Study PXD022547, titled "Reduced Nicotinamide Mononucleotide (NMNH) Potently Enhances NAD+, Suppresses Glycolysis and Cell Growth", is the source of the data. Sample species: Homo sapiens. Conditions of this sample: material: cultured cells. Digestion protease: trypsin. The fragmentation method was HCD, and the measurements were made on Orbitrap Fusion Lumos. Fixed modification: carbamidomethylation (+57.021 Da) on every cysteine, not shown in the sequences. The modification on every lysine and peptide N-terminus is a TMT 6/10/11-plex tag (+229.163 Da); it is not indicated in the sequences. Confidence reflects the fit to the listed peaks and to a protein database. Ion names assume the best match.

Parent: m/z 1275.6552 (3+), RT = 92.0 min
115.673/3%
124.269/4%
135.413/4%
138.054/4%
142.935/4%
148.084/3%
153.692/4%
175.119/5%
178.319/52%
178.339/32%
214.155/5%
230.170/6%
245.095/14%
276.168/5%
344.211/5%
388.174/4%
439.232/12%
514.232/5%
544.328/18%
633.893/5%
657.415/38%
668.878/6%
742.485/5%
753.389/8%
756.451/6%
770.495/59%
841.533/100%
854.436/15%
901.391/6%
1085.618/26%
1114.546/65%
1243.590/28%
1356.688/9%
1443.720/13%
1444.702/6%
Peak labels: 175.119 is y1, 276.168 is y2, 439.232 is y3, 753.389 is y6, 854.436 is y7, 1114.546 is y9, 1243.590 is y10, 1356.688 is y11, 1443.720 is y12, 344.211 is b1, 544.328 is b3, 657.415 is b4, 770.495 is b5, 841.533 is b6, 1085.618 is b8, 245.095 is int PM(+15.99), 514.232 is int PM(+15.99)PTA, 230.170 is tag ion
Best candidate: NSLLIAPM(+15.99)PTASTAQILGNNESIEPYTSNIYTR
Match confidence: 0.90
Molecular formula: C164[13C]4H271N42[15N]O56S
Monoisotopic mass: 3823.9505 Da
Precursor error: -1.8 ppm
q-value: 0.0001
Protein: Ribonucleoside-diphosphate reductase large subunit (RRM1, P23921)
Protein positions: 595-627
Order taken from the database: S2-L3, P7-M8, P9-E21, P25-Y26, S28-I30